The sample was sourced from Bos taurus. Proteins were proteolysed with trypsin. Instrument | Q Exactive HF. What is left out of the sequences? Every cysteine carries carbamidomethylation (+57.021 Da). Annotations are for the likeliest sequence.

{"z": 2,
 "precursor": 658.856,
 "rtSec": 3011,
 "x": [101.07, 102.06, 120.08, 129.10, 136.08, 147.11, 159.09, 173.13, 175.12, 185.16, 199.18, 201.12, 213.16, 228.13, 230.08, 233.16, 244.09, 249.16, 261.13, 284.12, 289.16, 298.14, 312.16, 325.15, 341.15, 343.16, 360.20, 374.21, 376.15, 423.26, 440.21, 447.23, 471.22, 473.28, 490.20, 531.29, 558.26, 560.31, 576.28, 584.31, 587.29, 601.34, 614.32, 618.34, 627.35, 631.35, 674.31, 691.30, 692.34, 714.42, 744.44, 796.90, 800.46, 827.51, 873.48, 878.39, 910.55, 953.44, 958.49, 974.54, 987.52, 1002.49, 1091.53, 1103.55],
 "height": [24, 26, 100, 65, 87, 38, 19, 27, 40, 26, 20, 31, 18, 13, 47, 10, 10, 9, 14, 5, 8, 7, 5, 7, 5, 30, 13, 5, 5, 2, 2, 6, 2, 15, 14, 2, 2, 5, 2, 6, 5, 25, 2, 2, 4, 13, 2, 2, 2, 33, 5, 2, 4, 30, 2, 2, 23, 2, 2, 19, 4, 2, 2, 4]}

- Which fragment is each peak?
  imm(Q) 101.07 | y1 175.12 | b2 230.08 | y2 289.16 | b3-H2O 325.15 | b3 343.16 | y3 360.20 | int IM[Oxidation]L 374.21 | int DIM[Oxidation] 376.15 | y4 473.28 | b4 490.20 | y5-NH3 584.31 | y5 601.34 | y6 714.42 | y7 827.51 | y8-CH4SO 910.55 | y8 974.54

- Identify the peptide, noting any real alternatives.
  {"NDIM[Oxidation]LLQLANR": "99%"}

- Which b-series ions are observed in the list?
  b2, b3 and b4.

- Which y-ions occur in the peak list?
  y1, y2, y3, y4, y5, y6, y7 and y8.